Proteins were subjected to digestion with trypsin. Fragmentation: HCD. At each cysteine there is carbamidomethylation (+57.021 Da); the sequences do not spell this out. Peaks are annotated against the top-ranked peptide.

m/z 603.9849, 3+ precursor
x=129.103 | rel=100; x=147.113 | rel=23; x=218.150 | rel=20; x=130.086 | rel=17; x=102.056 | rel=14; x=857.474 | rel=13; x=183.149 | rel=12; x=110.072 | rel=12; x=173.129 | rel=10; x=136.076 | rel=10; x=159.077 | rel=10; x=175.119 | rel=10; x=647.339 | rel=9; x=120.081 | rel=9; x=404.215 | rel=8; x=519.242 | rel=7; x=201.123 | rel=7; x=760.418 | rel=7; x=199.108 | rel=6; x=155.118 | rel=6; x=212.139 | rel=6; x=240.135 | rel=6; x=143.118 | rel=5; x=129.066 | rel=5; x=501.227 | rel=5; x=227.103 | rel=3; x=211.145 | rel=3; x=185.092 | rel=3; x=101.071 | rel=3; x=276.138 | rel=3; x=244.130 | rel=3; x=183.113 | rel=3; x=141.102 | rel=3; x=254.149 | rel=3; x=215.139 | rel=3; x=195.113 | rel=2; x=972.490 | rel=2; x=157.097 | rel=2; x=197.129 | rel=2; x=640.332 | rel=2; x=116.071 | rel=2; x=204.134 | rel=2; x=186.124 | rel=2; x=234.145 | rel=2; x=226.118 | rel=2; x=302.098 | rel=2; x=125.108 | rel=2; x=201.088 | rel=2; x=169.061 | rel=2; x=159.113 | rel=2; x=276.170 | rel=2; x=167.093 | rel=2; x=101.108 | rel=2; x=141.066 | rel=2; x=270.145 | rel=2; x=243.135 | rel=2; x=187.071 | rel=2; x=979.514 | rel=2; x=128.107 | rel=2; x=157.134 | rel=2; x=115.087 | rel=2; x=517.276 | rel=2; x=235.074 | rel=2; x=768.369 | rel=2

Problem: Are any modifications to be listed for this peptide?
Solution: Yes, this peptide carries oxidation on M4.

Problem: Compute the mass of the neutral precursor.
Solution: 1808.933 Da. Working: subtract the proton mass 1.00728 from the m/z, then multiply by 3.

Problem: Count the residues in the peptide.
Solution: Residues: 16.

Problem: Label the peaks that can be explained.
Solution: 147.113: y1, 218.150: y2, 404.215: y4, 519.242: y5, 647.339: y6, 760.418: y7, 857.474: y8, 201.123: b2, 129.103: y1-H2O, 130.086: y1-NH3, 501.227: y5-H2O, 183.113: b2-H2O, 270.145: b3-H2O, 173.129: a2, 302.098: internal DGE, 640.332: internal PLKDGE, 101.108: K immonium, 102.056: E immonium, 120.081: F immonium

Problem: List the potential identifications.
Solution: LSSM[+15.9949]KFKDPLKDGEAK, probability 99%

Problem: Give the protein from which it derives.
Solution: V-type proton ATPase catalytic subunit A (ATP6V1A, P38606), residues 581 to 596.

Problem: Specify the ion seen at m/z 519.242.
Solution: The ion y5 gives the peak at m/z 519.242; it corresponds to the last 5 residues (DGEAK), charge 1+.